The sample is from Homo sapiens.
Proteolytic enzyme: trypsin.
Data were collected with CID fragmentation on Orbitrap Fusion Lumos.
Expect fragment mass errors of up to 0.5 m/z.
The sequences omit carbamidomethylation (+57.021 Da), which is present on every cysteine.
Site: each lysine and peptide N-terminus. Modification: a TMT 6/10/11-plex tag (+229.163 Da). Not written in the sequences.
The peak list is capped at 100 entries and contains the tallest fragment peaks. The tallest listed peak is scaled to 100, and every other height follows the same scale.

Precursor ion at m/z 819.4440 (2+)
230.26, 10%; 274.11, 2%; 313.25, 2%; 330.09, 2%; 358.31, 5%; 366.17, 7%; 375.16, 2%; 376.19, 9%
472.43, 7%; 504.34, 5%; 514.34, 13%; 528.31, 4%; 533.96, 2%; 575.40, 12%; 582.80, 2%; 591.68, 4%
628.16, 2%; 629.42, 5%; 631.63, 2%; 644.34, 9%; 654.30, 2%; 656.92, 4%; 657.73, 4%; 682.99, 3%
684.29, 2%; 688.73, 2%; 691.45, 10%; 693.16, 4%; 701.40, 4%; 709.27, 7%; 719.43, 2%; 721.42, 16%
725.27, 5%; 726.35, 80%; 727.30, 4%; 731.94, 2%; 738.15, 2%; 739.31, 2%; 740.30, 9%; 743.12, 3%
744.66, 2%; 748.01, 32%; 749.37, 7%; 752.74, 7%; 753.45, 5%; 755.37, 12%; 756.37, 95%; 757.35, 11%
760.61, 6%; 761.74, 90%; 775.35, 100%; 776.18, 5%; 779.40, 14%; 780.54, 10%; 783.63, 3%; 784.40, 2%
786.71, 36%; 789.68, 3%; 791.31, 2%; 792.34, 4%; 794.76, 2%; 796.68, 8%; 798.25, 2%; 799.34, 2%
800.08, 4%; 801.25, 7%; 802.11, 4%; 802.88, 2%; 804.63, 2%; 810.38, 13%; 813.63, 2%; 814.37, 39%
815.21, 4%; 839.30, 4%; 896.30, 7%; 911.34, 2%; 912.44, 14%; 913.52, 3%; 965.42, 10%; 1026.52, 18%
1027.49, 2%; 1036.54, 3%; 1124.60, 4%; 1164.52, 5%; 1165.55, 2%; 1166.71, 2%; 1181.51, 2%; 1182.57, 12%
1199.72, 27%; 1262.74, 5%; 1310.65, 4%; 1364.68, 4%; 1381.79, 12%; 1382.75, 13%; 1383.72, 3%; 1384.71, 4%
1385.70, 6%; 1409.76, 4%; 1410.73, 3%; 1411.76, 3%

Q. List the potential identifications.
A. QRPDLGS[+79.9663]AQK (prob. 99%)

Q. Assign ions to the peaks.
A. {"y1": 376.19, "y2": 504.34, "y3": 575.40, "y6": 912.44, "y8": 1124.60, "b2": 514.34, "b4": 726.35, "y4-98": 644.34, "y4-17": 725.27, "y5-98": 701.40, "y6-98": 814.37, "y8-98": 1026.52, "y9-98": 1182.57, "b4-17": 709.27, "b7-98": 965.42, "b8-98": 1036.54, "b9-98": 1164.52, "a1": 330.09, "precursor-18^2+": 810.38, "b4 M+1": 727.30, "y6-98 M+1": 815.21, "y6 M+1": 913.52, "b9-98 M+1": 1165.55}

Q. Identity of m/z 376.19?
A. The signal at m/z 376.19 is annotated y1: the last residue (K), charge 1+.